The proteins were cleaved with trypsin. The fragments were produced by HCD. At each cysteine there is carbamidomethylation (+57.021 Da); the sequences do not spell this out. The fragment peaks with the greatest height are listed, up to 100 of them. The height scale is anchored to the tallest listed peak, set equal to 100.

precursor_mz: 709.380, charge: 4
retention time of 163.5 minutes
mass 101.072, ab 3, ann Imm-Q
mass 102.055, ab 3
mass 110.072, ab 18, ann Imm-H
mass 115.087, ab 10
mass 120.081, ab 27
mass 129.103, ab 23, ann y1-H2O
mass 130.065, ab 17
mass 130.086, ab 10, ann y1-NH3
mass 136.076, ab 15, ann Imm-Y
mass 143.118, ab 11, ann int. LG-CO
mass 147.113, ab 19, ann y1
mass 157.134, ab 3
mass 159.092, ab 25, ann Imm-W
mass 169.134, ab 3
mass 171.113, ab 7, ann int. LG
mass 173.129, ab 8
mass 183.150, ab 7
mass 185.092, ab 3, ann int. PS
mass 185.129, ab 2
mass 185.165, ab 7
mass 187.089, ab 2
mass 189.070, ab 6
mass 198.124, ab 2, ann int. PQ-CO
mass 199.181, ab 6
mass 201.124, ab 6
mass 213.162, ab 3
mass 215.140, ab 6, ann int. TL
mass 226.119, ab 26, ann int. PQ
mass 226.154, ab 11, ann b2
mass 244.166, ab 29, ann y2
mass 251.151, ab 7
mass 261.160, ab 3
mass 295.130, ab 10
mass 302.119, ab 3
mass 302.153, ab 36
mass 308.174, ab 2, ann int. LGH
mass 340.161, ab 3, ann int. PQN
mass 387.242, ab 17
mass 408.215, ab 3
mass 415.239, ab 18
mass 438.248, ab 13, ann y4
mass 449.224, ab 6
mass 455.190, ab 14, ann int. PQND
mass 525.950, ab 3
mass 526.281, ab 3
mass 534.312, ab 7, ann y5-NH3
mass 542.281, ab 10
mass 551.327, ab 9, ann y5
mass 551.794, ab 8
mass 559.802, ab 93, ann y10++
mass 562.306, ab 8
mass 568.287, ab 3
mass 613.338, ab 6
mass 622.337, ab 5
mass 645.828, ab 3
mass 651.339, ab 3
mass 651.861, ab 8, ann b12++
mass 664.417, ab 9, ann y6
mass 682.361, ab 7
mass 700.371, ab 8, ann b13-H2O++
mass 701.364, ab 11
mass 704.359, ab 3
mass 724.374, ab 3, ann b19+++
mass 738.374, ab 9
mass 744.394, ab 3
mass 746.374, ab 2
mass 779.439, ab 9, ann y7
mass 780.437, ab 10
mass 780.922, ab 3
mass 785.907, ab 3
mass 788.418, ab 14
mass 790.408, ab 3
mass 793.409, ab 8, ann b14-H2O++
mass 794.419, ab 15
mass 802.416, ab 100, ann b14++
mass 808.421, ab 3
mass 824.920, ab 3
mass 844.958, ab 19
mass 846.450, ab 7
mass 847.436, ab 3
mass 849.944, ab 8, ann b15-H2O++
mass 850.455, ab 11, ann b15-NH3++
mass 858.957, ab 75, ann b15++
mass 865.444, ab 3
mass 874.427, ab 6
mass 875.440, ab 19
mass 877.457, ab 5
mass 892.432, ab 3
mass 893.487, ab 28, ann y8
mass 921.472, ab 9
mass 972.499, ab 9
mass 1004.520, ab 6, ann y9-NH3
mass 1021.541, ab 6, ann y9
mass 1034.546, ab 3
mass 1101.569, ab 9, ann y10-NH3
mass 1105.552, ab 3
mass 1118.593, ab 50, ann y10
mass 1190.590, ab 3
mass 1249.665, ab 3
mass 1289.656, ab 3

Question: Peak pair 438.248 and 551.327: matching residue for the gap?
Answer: The distance between the peaks is 113.079, which fits the residue mass of leucine or isoleucine (L/I), 113.084.

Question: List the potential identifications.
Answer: {"KPSTLGANTRLYDWIPQNDLLGHPK": "99%"}

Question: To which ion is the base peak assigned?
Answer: m/z 802.416 is identified as b14++, representing the first 14 residues (KPSTLGANTRLYDW), charge 2+.

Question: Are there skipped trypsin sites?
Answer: The chain stayed uncut after R10, which makes 1.

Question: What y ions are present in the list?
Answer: y1, y2, y4, y5, y6, y7, y8, y9 and y10.